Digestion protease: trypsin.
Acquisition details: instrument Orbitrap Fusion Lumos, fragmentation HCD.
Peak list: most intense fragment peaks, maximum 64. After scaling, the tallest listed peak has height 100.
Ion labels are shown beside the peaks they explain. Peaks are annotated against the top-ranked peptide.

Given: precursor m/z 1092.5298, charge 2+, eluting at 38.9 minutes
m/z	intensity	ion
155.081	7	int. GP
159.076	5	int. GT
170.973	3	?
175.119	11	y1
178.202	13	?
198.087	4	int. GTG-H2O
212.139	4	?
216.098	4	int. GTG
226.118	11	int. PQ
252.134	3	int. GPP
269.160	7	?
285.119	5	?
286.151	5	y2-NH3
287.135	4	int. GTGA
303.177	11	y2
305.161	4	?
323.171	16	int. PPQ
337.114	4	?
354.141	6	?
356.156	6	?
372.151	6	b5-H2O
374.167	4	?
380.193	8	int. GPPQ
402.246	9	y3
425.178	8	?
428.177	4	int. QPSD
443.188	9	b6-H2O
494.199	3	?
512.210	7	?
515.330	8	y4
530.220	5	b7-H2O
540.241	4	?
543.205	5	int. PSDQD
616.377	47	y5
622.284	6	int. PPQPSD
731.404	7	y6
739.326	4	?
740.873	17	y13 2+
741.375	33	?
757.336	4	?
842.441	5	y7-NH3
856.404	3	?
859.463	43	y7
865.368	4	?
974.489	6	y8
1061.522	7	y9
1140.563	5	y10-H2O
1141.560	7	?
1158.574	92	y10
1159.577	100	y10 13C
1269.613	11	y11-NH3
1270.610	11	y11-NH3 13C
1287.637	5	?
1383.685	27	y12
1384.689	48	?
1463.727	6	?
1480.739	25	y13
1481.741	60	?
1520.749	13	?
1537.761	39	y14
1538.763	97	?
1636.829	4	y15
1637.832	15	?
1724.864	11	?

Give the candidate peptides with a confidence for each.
{"SSGTGASVGPPQPSDQDTLVQR": 0.99}

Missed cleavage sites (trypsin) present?
Zero missed sites.